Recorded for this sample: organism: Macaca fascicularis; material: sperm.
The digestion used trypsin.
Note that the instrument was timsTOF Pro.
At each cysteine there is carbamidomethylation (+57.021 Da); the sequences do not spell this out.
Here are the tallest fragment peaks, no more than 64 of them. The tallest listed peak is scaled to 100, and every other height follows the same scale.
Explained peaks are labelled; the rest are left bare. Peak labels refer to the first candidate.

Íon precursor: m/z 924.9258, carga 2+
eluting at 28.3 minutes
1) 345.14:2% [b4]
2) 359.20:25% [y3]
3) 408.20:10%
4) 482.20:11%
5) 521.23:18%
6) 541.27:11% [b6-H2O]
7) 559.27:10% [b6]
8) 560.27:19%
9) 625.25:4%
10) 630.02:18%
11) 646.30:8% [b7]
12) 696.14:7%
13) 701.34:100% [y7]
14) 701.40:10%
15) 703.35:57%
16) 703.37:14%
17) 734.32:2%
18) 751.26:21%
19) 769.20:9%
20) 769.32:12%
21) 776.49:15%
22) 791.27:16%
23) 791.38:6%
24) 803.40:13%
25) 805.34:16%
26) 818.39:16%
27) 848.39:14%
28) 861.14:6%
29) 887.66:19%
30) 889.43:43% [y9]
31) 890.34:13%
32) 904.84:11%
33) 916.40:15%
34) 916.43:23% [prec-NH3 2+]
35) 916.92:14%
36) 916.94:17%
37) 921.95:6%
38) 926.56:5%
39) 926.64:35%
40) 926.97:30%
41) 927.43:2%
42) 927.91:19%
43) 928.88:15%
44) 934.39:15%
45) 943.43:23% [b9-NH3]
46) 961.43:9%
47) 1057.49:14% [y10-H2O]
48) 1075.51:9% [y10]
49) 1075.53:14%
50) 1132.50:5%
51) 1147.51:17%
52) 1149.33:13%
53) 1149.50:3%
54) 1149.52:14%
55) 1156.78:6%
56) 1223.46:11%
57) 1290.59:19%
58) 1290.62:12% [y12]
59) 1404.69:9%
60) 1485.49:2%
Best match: GSEATLSQWSTPGSTPSR
Match confidence: 0.75
Other possibilities: none of these [0.25]
Neutral mass: 1847.837 Da